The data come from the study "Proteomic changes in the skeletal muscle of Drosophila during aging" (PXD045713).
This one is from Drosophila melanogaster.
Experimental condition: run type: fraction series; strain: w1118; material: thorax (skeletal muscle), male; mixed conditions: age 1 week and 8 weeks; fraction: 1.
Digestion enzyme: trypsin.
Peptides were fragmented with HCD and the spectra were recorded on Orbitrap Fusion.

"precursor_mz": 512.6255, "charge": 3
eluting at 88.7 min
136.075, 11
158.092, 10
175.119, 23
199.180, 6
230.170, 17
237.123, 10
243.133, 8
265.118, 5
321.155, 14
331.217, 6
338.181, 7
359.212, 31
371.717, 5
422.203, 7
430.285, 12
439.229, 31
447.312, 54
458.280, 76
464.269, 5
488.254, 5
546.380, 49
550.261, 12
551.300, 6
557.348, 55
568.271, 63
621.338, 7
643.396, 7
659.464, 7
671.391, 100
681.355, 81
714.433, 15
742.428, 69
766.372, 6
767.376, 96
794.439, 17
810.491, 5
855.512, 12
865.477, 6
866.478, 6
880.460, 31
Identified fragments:
671.391	b4+
681.355	y5+
458.280	b2+
742.428	b5+
568.271	y4+
557.348	b3+
359.212	b1+
439.229	y3+
175.119	y1+
794.439	y6+
230.170	whole tag
714.433	a5+
321.155	y2-NH3+
855.512	b6+
430.285	a2+
550.261	y4-H2O+
136.075	Y immonium
158.092	y1-NH3+
237.123	internal TY-CO
243.133	internal IE
643.396	a4+
338.181	y2+
422.203	y3-NH3+
866.478	y7+ isotope
331.217	a1+
865.477	y7+
265.118	internal TY
ID: [TMT6plex]-EVVNALIETYR [0.99]
Mods: a TMT 6/10/11-plex tag on the N-terminus
Molecular formula: C66[13C]4H115N16[15N]O21
Calculated mass: 1534.8558 Da
Mass error: -0.7 ppm
Bonds covered: 10 of 10
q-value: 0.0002
Organism: Drosophila melanogaster
Order not shown by the fragments: none